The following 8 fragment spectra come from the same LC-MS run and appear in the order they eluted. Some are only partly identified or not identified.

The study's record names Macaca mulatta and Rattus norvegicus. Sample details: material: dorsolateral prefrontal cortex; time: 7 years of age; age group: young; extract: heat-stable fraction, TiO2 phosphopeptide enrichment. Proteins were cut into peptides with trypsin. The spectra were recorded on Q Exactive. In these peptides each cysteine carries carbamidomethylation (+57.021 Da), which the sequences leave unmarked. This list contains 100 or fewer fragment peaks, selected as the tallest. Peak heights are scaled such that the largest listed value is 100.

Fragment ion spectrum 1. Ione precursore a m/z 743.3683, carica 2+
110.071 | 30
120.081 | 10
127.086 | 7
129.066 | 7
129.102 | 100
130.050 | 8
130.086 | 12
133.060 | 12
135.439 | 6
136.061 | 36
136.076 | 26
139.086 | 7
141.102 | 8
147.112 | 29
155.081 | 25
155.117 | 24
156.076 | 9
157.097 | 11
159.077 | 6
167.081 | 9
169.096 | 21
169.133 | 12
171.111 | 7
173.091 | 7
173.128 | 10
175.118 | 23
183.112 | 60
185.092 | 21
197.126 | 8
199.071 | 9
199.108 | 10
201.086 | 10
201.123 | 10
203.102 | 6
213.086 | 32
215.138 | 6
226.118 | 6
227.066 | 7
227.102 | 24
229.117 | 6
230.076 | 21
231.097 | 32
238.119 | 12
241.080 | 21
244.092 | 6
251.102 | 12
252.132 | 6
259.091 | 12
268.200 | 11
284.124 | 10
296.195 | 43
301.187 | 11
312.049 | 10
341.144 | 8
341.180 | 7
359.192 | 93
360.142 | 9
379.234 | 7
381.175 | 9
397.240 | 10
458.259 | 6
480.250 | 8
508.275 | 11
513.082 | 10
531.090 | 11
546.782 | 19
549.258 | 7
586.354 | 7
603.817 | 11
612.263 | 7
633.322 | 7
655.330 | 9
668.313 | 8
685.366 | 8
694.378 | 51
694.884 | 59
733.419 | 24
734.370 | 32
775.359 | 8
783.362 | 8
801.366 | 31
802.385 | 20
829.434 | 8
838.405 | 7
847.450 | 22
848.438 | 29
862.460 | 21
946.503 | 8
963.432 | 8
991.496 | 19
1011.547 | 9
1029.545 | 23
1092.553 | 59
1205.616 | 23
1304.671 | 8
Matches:
  T(ph)VITEEFKVPDK | 99%
Chemical formula: C64H105N14O24P; Calculated mass: 1484.7164 Da; Bonds covered: 8 of 11
Peak annotations:
147.112,y(1)
359.192,y(3)
458.259,y(4)
586.354,y(5)
733.419,y(6)
862.460,y(7)
991.496,y(8)
1092.553,y(9)
546.782,y(9) 2+
129.102,y(1)-H2O
130.086,y(1)-NH3
341.180,y(3)-H2O
183.112,b(2)-H3PO4
296.195,b(3)-H3PO4
397.240,b(4)-H3PO4
655.330,b(6)-H3PO4
802.385,b(7)-H3PO4
1029.545,b(9)-H3PO4
694.378,p-H3PO4 2+
734.370,p-H2O 2+
120.081,immonium F
694.884,p-H3PO4 2+ iso1

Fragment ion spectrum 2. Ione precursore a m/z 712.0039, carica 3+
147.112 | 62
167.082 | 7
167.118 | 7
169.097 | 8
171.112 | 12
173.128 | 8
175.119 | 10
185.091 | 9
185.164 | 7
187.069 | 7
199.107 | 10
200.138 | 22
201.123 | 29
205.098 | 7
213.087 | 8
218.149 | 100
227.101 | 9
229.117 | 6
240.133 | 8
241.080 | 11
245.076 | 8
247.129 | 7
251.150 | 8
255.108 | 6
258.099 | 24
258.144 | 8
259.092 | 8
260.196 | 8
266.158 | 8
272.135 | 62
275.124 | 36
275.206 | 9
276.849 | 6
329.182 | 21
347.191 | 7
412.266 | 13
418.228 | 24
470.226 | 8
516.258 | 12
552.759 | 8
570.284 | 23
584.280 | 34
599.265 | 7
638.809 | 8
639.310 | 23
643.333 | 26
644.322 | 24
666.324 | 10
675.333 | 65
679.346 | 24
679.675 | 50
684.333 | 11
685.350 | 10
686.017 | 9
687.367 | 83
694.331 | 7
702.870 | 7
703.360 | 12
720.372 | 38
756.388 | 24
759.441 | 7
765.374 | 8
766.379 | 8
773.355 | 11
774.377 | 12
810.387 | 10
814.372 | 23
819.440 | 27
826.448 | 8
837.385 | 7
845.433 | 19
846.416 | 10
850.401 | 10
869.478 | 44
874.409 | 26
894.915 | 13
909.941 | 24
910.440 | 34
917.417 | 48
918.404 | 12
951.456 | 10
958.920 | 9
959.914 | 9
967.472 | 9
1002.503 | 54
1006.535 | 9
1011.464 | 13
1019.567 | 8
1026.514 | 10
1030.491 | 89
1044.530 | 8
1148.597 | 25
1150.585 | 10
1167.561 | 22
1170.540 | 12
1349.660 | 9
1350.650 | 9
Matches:
  RDPFQESGLHLS(ph)PTAAEAK | 99%
Chemical formula: C89H141N26O33P; Calculated mass: 2132.9892 Da; Bonds covered: 12 of 18
Peak annotations:
147.112,y(1)
218.149,y(2)
347.191,y(3)
418.228,y(4)
687.367,y(7)
552.759,y(10) 2+
272.135,b(2)
516.258,b(4)
644.322,b(5)
773.355,b(6)
917.417,b(8)
1030.491,b(9)
1167.561,b(10)
584.280,b(10) 2+
958.920,b(17) 2+
200.138,y(2)-H2O
201.123,y(2)-NH3
329.182,y(3)-H2O
756.388,y(8)-H3PO4
869.478,y(9)-H3PO4
1006.535,y(10)-H3PO4
874.409,y(16)-H2O 2+
255.108,b(2)-NH3
1349.660,b(12)-H3PO4
675.333,b(12)-H3PO4 2+
774.377,b(14)-H3PO4 2+
814.372,b(14)-H2O 2+
845.433,b(16)-H3PO4 2+
909.941,b(17)-H3PO4 2+
1002.503,a(9)
679.346,p-H3PO4 3+
171.112,GL internal
185.091,DP-CO internal
199.107,PT internal
213.087,DP internal
240.133,SGL-H2O internal
251.150,LH internal
258.144,SGL internal
470.226,PTAAE internal
679.675,p-H3PO4 3+ iso1
910.440,b(17)-H3PO4 2+ iso1

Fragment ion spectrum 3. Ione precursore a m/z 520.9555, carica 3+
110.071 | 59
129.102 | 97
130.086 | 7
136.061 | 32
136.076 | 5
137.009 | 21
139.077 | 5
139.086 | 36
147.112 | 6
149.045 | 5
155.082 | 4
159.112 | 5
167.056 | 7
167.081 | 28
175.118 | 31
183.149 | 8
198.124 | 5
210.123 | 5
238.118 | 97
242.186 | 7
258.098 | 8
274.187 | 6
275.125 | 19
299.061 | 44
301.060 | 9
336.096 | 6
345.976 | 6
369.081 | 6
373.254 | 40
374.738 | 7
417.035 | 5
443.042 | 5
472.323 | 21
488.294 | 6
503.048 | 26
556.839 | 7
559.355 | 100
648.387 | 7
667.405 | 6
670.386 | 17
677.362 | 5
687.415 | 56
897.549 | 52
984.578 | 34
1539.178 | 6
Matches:
  S(ph)PALKSPLQSVVVR | 99%
Chemical formula: C66H118N19O22P; Calculated mass: 1559.8436 Da; Bonds covered: 10 of 13
Peak annotations:
175.118,y(1)
274.187,y(2)
373.254,y(3)
472.323,y(4)
559.355,y(5)
687.415,y(6)
897.549,y(8)
984.578,y(9)
556.839,y(10) 2+
336.096,b(3)
670.386,y(6)-NH3
167.081,b(2)-H3PO4
238.118,b(3)-H3PO4
488.294,p-H3PO4 3+
242.186,LK internal

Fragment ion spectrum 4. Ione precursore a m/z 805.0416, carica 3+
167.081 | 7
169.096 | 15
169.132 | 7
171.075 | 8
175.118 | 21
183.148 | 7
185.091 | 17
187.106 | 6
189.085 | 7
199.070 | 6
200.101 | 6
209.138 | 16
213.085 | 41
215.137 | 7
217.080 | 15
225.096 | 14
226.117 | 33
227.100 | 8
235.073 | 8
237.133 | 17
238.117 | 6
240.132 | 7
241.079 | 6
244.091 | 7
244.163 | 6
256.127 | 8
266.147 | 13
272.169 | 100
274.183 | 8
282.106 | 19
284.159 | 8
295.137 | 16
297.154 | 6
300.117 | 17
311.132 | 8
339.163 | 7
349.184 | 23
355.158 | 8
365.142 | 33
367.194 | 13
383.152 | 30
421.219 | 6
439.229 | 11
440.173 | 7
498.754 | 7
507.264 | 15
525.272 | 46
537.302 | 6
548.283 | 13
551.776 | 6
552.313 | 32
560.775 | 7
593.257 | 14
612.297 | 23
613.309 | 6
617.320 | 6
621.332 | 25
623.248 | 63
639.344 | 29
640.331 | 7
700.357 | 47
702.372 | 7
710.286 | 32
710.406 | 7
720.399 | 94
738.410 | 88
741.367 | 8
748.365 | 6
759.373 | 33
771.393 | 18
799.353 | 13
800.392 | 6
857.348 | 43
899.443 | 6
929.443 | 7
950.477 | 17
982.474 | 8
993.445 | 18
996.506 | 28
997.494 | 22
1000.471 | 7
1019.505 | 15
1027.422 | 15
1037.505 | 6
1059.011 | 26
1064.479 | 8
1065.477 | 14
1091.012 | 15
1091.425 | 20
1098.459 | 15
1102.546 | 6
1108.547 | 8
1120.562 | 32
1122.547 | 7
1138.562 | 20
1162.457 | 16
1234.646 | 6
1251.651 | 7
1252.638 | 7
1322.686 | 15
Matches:
  HSTLLSVPDSTLASM(ox)FSPSS(ph)PR | 90%
  HSTLLSVPDSTLASM(ox)FSPS(ph)SPR | 10%
These differ only in where the modification sits.
Chemical formula: C100H162N27O38PS; Calculated mass: 2412.1032 Da; Bonds covered: 15 of 21
Peak annotations (best match):
175.118,y(1)
272.169,y(2)
623.248,y(5)
710.286,y(6)
857.348,y(7)
1091.425,y(9)
1162.457,y(10)
225.096,b(2)
439.229,b(4)
552.313,b(5)
639.344,b(6)
738.410,b(7)
950.477,b(9)
1037.505,b(10)
1138.562,b(11)
1251.651,b(12)
1322.686,b(13)
525.272,y(5)-H3PO4
612.297,y(6)-H3PO4
759.373,y(7)-H3PO4
993.445,y(9)-H3PO4
1027.422,y(9)-CH4SO
1064.479,y(10)-H3PO4
1098.459,y(10)-CH4SO
421.219,b(4)-H2O
621.332,b(6)-H2O
720.399,b(7)-H2O
1019.505,b(10)-H2O
1120.562,b(11)-H2O
560.775,b(11)-H2O 2+
617.320,b(12)-H2O 2+
799.353,p-NH3 3+
167.081,SP-H2O internal
169.096,SV-H2O internal
171.075,ST-H2O internal
185.091,SP internal
187.106,SV internal
189.085,ST internal
213.085,PD internal
215.137,TL internal
235.073,SM(ox) internal
266.147,SVP-H2O internal
282.106,PDS-H2O internal
284.159,SVP internal
300.117,PDS internal

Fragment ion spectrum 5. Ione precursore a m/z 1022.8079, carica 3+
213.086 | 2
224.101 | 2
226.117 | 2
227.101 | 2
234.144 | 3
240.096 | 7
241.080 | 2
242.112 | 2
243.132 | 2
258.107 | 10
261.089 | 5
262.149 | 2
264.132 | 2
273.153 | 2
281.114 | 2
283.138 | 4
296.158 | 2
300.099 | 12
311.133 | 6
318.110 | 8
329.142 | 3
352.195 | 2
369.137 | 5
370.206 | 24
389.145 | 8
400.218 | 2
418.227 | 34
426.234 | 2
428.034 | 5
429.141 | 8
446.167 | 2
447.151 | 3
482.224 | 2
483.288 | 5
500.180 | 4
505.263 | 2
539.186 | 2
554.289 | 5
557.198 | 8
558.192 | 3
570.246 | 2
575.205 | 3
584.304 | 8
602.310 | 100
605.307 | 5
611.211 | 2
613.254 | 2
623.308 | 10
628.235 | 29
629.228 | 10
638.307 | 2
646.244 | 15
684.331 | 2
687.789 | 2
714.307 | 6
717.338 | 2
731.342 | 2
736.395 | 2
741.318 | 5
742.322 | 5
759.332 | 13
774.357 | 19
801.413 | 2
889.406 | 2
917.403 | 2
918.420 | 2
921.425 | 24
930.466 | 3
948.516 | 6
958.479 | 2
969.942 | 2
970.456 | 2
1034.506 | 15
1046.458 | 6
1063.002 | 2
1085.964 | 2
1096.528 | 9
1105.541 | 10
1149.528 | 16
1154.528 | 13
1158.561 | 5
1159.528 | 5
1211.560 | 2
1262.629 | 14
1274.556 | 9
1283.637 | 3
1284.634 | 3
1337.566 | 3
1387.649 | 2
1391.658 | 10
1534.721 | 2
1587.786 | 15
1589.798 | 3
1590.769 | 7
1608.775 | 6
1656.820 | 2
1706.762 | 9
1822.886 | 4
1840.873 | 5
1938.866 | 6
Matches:
  EGMEQALPSGKPSS(ph)PVELDLFGDPSPSSK | 85%
  EGMEQALPSGKPS(ph)SPVELDLFGDPSPSSK | 15%
These differ only in where the modification sits.
Chemical formula: C129H205N32O50PS; Calculated mass: 3065.3941 Da; Bonds covered: 18 of 28
Peak annotations (best match):
234.144,y(2)
418.227,y(4)
505.263,y(5)
602.310,y(6)
717.338,y(7)
774.357,y(8)
921.425,y(9)
1034.506,y(10)
1149.528,y(11)
1262.629,y(12)
1391.658,y(13)
1587.786,y(15)
1938.866,y(18)
969.942,y(18) 2+
1154.528,y(22) 2+
318.110,b(3)
447.151,b(4)
575.205,b(5)
646.244,b(6)
759.332,b(7)
400.218,y(4)-H2O
584.304,y(6)-H2O
623.308,y(12)-NH3 2+
1656.820,y(16)-H3PO4
1840.873,y(18)-H3PO4
1105.541,y(22)-H3PO4 2+
300.099,b(3)-H2O
429.141,b(4)-H2O
557.198,b(5)-H2O
558.192,b(5)-NH3
628.235,b(6)-H2O
629.228,b(6)-NH3
741.318,b(7)-H2O
213.086,DP internal
224.101,PSG-H2O internal
240.096,EQ-H2O internal
242.112,PSG internal
243.132,EL internal
258.107,EQ internal
261.089,ME internal
273.153,SGK internal
311.133,EQA-H2O internal
329.142,EQA internal
370.206,PSGK internal
389.145,MEQ internal
446.167,GMEQ internal
554.289,PSGKPS internal

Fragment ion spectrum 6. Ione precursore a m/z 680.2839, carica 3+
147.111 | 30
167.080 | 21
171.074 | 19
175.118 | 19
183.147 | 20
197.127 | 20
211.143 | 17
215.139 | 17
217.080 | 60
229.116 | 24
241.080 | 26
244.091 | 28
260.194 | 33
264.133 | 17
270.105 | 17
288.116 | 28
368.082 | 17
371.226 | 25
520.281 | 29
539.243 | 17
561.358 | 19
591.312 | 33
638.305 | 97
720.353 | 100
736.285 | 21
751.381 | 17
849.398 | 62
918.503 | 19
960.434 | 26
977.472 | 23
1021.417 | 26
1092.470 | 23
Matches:
  SEALS(ph)S(ph)VLDQEEAMEIK | 90%
Chemical formula: C78H133N19O38P2S; Calculated mass: 2037.8255 Da; Bonds covered: 9 of 16
Peak annotations:
147.111,y(1)
260.194,y(2)
520.281,y(4)
591.312,y(5)
720.353,y(6)
849.398,y(7)
1092.470,y(9)
217.080,b(2)
288.116,b(3)
371.226,y(3)-H2O
960.434,y(8)-NH3
270.105,b(3)-H2O
736.285,b(7)-H3PO4
229.116,LD internal
244.091,DQ internal

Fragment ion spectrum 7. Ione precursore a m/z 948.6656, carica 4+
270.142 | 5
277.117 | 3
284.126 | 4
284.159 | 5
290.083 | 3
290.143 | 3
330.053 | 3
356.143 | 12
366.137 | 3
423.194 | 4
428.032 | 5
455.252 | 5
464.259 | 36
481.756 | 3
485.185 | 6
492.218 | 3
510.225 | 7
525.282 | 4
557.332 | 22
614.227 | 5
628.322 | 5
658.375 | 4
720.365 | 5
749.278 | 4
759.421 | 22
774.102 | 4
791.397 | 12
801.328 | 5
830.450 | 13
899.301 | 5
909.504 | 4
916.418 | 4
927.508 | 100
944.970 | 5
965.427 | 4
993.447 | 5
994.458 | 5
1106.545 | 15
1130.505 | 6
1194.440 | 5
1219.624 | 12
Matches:
  GHDLSPLASDILTNTS(ph)GS(ph)MDEGDDYLPATTPALEK | 25%
  GHDLSPLASDILTNT(ph)SGS(ph)MDEGDDYLPATTPALEK | 10%
  GHDLSPLASDILTNT(ph)S(ph)GSMDEGDDYLPATTPALEK | 10%
  GHDLSPLASDILTNTS(ph)GSMDEGDDY(ph)LPATTPALEK | 10%
These differ only in where the modification sits.
Peak annotations (best match):
557.332,y(5)
658.375,y(6)
759.421,y(7)
830.450,y(8)
927.508,y(9)
464.259,y(9) 2+
423.194,b(4)
510.225,b(5)
720.365,b(7)
791.397,b(8)
993.447,b(10)
1106.545,b(11)
1219.624,b(12)
909.504,y(9)-H2O
455.252,y(9)-H2O 2+
492.218,b(5)-H2O
270.142,PAT internal
994.458,b(10) iso1

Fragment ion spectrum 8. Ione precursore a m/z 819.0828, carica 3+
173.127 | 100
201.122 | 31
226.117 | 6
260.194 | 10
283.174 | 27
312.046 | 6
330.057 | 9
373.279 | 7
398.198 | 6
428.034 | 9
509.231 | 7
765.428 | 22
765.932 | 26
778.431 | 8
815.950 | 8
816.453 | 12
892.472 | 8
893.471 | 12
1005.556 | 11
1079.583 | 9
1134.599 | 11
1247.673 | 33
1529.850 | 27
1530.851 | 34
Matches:
  TVS(ph)QESLTPGKLEINFEELLK | 60%
  TVSQES(ph)LTPGKLEINFEELLK | 35%
These differ only in where the modification sits.
Peak annotations (best match):
260.194,y(2)
373.279,y(3)
778.431,y(6)
892.472,y(7)
1005.556,y(8)
1134.599,y(9)
1247.673,y(10)
1529.850,y(13)
765.428,y(13) 2+
815.950,y(14) 2+
201.122,b(2)
398.198,b(4)-H3PO4
173.127,a(2)
283.174,PGK internal
765.932,y(13) 2+ iso1
816.453,y(14) 2+ iso1
1530.851,y(13) iso1